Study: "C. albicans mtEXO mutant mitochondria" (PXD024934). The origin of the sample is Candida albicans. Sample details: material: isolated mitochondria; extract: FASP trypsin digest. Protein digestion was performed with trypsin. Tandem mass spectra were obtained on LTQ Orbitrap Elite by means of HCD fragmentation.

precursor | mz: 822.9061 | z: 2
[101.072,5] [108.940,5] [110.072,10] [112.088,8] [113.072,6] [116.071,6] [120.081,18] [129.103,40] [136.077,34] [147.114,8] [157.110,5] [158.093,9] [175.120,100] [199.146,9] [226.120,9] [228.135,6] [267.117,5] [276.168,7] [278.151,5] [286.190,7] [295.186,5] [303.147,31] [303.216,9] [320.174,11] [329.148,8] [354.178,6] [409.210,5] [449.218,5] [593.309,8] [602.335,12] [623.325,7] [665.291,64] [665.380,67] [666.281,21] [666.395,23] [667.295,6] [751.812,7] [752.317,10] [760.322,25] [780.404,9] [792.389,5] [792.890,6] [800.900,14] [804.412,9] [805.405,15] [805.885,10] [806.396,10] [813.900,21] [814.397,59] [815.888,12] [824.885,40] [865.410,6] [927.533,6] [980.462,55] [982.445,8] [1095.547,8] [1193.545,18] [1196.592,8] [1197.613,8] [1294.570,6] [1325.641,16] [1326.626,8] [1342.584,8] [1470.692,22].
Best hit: YRETDSIDTFNKR
Estimated probability: 0.99
Modifications: none
Mass error: +4.4 ppm
Share of listed intensity explained: 53%
Backbone bonds with an ion: 9 of 12
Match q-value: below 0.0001
From protein: Acyl-coenzyme A oxidase (POX1-3, Q5AJD9)
Stretches of unproven order: Y1-R2, T9-N11
Fragment assignments: y1 +R (175.120) | y2 +K (303.216) | y5 +TFN (665.380) | y6 +D (780.404) | y9 +DSI (1095.547) | y10 +T (1196.592) | y11 +E (1325.641) | b2 +YR (320.174) | b3 +E (449.218) | b5 +TD (665.291) | b6 +S (752.317) | b7 +I (865.410) | b11 (1342.584) | b12 +K (1470.692) | y1-H2O (157.110) | y1-NH3 (158.093) | y2-NH3 (286.190) | b2-NH3 (303.147) | p-H2O 2+ (813.900) | p-NH3 2+ (814.397) | imm R-NH3 (112.088) | imm F (120.081) | imm Y (136.077)